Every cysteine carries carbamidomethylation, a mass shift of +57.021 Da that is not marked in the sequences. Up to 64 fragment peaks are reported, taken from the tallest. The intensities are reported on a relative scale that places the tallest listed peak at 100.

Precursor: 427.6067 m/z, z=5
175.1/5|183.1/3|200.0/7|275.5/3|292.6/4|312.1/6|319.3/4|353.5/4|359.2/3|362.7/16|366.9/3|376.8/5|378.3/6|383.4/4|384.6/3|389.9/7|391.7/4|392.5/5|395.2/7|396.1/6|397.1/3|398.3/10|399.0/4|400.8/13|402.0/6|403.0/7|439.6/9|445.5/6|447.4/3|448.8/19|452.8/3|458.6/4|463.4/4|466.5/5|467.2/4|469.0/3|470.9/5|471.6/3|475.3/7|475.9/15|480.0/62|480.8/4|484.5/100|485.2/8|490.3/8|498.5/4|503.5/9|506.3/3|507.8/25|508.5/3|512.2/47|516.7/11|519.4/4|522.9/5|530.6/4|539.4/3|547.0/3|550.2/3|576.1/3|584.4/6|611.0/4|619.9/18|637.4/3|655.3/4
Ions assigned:
m/z 175.1: y1+ +R
m/z 312.1: y2+ +H
m/z 550.2: y4+ +TH
m/z 637.4: y5+ +S
m/z 362.7: y6++ +S
m/z 448.8: y8++ +AT
m/z 484.5: y9++ +A
m/z 200.0: b2+ +AQ
m/z 619.9: b11++
Top candidate: AQSTEKHQEQAATSSTHHR
Confidence: secure, 99%
Mods: none
Elemental formula: C85H136N32O33
Error: +1.1 ppm
Explained intensity: 30%
Bond coverage: 8 of 18
Protein: Centrosomal protein of 170 kDa (Cep170, Q6A065)
Species: Mus musculus
Neutral mass: 2132.997 Da
Order taken from the database: A1-Q2, S3-Q10, A12-T13, T16-H17

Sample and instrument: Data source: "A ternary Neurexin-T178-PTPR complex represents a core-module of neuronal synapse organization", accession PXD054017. Organisms in this study: Mus musculus and Rattus norvegicus. Sample conditions: material: brain membrane fraction; treatment: affinity purification with anti-NRX1-3; method: Orbitrap Elite, CID top10. The peptides come from proteins digested with trypsin. Fragmentation was done with CID. Fragments were measured at unit resolution, so match them within 0.5 m/z.